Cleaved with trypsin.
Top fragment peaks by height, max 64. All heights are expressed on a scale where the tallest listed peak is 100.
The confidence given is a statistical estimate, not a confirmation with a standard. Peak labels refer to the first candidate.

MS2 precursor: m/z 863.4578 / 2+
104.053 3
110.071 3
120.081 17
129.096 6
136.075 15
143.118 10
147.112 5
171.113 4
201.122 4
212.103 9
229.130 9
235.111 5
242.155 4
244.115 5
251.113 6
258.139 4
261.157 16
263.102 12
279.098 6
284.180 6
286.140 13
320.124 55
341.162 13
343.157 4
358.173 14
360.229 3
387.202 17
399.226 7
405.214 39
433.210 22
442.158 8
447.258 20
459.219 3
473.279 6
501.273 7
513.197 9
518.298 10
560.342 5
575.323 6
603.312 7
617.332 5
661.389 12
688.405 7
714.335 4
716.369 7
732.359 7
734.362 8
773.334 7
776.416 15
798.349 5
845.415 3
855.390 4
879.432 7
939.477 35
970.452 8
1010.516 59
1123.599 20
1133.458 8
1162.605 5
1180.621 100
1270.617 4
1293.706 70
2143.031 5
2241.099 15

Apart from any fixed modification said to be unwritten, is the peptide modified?
Nope.

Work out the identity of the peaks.
147.112 is y1 | 261.157 is y2 | 360.229 is y3 | 447.258 is y4 | 560.342 is y5 | 661.389 is y6 | 776.416 is y7 | 939.477 is y8 | 1010.516 is y9 | 1123.599 is y10 | 1180.621 is y11 | 1293.706 is y12 | 263.102 is b2 | 320.124 is b3 | 433.210 is b4 | 603.312 is b6 | 1162.605 is y11-H2O | 235.111 is a2 | 405.214 is a4 | 575.323 is a6 | 143.118 is internal-GI-CO | 171.113 is internal-GI | 201.122 is internal-IS | 279.098 is internal-YD | 286.140 is internal-DGI | 399.226 is internal-DGIL | 120.081 is imm F | 136.075 is imm Y

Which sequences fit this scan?
FDGILGLAYDTISVNK
Reliability: near certain

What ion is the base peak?
The ion y11 accounts for m/z 1180.621: the last 11 residues (GLAYDTISVNK), charge 1+.